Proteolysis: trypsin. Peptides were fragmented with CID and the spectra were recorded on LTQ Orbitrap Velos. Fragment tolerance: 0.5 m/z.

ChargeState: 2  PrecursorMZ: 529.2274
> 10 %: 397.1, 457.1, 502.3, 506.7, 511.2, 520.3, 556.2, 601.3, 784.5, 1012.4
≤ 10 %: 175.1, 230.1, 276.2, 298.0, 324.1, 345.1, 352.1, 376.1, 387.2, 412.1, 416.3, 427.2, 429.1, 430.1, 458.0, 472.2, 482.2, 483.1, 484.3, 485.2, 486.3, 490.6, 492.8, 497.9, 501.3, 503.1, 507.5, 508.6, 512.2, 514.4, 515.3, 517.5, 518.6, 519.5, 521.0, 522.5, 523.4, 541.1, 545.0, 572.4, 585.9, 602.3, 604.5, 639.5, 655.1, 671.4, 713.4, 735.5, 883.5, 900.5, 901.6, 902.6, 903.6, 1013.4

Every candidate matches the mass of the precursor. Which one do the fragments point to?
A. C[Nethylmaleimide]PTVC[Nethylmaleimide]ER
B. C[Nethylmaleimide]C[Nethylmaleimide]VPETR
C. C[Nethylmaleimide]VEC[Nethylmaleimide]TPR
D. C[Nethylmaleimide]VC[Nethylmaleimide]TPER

B fits best.

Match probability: 0.90
Fragment assignments:
mz,ion
175.1,y(1)
276.2,y(2)
387.2,y(3)-18
429.1,a(2)
457.1,b(2)
458.0,b(2) isotope
484.3,y(4)-18
502.3,y(4)
503.1,y(4) isotope
520.3,precursor-18^2+
556.2,b(3)
601.3,y(5)
602.3,y(5) isotope